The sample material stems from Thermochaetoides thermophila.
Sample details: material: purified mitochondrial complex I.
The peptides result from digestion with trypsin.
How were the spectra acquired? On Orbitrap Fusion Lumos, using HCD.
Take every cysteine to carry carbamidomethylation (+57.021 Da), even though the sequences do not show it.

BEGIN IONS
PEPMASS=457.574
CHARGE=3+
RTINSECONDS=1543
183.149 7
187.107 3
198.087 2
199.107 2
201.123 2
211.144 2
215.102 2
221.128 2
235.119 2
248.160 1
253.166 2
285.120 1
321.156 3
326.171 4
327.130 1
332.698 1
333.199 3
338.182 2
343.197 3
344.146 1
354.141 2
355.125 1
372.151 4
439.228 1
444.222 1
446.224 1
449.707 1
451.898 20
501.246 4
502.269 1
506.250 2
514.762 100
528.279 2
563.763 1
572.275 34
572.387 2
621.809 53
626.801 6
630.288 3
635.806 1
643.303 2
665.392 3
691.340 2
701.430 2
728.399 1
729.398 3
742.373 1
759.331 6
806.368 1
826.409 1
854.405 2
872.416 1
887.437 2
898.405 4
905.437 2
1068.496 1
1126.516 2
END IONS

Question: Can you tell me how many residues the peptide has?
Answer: Its length is 10 residues.

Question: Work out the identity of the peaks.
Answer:
338.18,y2
501.25,y3
630.29,y4
759.33,y5
514.76,y7²⁺
572.28,y8²⁺
621.81,y9²⁺
343.20,b3
321.16,y2-NH3
898.41,y6-NH3
449.71,y6-NH3²⁺
506.25,y7-NH3²⁺
1126.52,y8-NH3
563.76,y8-NH3²⁺
211.14,b2-NH3
326.17,b3-NH3
451.90,prec-NH3³⁺
187.11,internal-VD-CO
215.10,internal-VD
528.28,internal-IREE

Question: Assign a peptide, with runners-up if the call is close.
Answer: KVDIREEYYR
Assignment confidence: 0.99

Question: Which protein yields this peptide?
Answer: Cytochrome c oxidase assembly protein COX16, mitochondrial (CTHT_0014460, G0S1Q7, Chaetomium thermophilum), residues 81 to 90.

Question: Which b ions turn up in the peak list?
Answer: b3.

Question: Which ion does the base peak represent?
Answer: mz=514.762; ion=y7²⁺; description=the last 7 residues (IREEYYR), charge 2+